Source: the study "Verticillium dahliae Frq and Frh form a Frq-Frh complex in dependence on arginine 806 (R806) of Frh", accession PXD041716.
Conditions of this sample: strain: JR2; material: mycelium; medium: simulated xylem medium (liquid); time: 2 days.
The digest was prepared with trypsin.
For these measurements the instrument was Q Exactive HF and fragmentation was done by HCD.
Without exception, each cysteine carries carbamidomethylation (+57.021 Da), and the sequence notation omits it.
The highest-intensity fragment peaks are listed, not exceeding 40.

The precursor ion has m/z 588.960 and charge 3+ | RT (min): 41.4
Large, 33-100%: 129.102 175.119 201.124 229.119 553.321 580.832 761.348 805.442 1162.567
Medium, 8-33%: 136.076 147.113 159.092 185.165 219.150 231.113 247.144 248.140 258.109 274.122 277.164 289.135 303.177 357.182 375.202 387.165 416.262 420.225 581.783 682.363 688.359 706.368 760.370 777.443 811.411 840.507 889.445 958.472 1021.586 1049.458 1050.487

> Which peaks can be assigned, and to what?
ion	m/z
y1-H2O	129.102
y1	147.113
imm W	159.092
a2	201.124
b2	229.119
b3	357.182
internal-QFV	375.202
y3	420.225
y9++	581.783
y12-NH3++	760.370
y6	761.348
y7	889.445
y9	1162.567

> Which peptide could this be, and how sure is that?
VEQFVLCKPEDSWK (0.99)

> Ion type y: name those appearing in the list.
y1, y3, y6, y7 and y9.

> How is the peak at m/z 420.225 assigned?
That peak, m/z 420.225, is y3: the last 3 residues (SWK), charge 1+.